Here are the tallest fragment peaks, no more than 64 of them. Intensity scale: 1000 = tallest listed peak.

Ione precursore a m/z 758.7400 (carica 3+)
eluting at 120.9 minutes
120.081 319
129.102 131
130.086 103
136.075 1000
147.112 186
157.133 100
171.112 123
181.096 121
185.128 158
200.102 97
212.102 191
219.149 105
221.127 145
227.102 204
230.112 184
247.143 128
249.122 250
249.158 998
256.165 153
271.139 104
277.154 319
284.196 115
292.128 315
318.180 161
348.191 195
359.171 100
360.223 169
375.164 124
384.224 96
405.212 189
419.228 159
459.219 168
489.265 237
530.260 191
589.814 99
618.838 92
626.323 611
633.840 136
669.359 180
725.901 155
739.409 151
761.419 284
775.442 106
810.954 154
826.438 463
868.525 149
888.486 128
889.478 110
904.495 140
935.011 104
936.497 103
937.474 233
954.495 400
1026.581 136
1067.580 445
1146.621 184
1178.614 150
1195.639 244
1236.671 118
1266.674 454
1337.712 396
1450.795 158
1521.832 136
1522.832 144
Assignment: IYQTFVALAAQLQSIHENVK with an M+1 precursor 0.60; or IYQ(+0.98)TFVALAAQLQSIHENVK 0.30
From protein: Nucleoporin p58/p45 (NUP58, Q9BVL2)
Location: 392-411
Protein's organism: Homo sapiens
Ions assigned, taking the likeliest candidate: y1+ (147.112) | y3+ (360.223) | y4+ (489.265) | y5+ (626.323) | y6+ (739.409) | y7+ (826.438) | y8+ (954.495) | y9+ (1067.580) | y10+ (1195.639) | y11+ (1266.674) | y11++ (633.840) | y12+ (1337.712) | y12++ (669.359) | y13+ (1450.795) | y13++ (725.901) | y14+ (1521.832) | y14++ (761.419) | y15++ (810.954) | y17++ (935.011) | b2+ (277.154) | b3+ (405.212) | y1-H2O+ (129.102) | y1-NH3+ (130.086) | y8-NH3+ (937.474) | y10-NH3+ (1178.614) | y10-NH3++ (589.814) | a2+ (249.158) | internal AL-CO (157.133) | internal VA (171.112) | internal AL (185.128) | internal AQ (200.102) | internal QT-H2O (212.102) | internal FV-CO (219.149) | internal TF-CO (221.127) | internal QT (230.112) | internal FV (247.143) | internal TF (249.122) | internal ALA (256.165) | internal AAQ (271.139) | internal VAL (284.196) | internal YQ (292.128) | internal FVA (318.180) | internal TFV (348.191) | internal LAAQ (384.224) | internal TFVA (419.228) | F immonium (120.081) | Y immonium (136.075) | y14+ M+1 (1522.832)

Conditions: Sample from Homo sapiens. Sample conditions: run type: fraction series; strain: HEK293; material: cells; dose: 1 mg peptide; fraction: 04. enzyme=trypsin. The fragments were produced by HCD.